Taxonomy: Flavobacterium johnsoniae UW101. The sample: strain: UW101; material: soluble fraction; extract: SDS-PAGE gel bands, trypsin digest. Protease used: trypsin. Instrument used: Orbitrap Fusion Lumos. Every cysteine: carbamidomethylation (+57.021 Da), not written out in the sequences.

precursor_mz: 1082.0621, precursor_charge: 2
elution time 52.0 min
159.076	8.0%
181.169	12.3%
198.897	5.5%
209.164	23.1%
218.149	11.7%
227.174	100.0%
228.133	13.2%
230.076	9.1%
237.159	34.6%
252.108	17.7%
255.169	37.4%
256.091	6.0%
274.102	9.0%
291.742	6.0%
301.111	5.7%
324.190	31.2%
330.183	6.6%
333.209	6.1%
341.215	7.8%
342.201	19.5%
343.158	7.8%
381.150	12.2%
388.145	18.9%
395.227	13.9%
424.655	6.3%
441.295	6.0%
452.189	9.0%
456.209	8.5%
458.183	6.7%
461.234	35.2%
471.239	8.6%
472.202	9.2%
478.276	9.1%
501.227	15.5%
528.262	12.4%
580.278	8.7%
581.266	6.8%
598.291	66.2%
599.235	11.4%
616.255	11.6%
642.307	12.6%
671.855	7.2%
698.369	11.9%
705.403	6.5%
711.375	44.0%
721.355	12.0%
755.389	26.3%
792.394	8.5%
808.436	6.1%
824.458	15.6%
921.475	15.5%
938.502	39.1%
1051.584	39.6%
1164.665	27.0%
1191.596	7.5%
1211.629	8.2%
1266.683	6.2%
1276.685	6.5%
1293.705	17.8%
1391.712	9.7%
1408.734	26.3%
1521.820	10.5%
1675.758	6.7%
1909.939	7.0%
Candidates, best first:
- [+42.0106]-LVSADNLDELINLLHNEAK, good
Mods: acetylation on the N-terminus
Matched intensity: 80%
Protein: Electron transfer flavoprotein subunit beta (Fjoh_1474, A5FJW1)
Protein's organism: Flavobacterium johnsoniae
Stretches of unproven order: L1-V2, A4-D5, N16-E17, A18-K19
Peak labels:
- 227.174: a2
- 598.291: y5
- 711.375: y6
- 1051.584: y9
- 938.502: y8
- 255.169: b2
- 461.234: y4
- 237.159: b2-H2O
- 324.190: b3-H2O
- 1164.665: y10
- 755.389: b7
- 1408.734: y12
- 342.201: b3
- 388.145: internal SADN
- 1293.705: y11
- 252.108: internal HN
- 824.458: y7
- 921.475: y8-NH3
- 395.227: b4-H2O
- 228.133: internal NL
- 642.307: b6
- 528.262: b5
- 381.150: internal HNE
- 218.149: y2
- 1521.820: y13
- 1391.712: y12-NH3
- 472.202: internal NLDE
- 478.276: internal NLLH
- 230.076: internal DN
- 274.102: internal SAD
- 452.189: internal HNEA
- 580.278: y5-H2O
- 471.239: internal LDEL
- 159.076: internal SA
- 341.215: internal LIN
- 343.158: internal DNL
- 581.266: y5-NH3
- 458.183: internal DNLD
- 1276.685: y11-NH3
- 256.091: internal SAD-H2O
- 301.111: internal ADN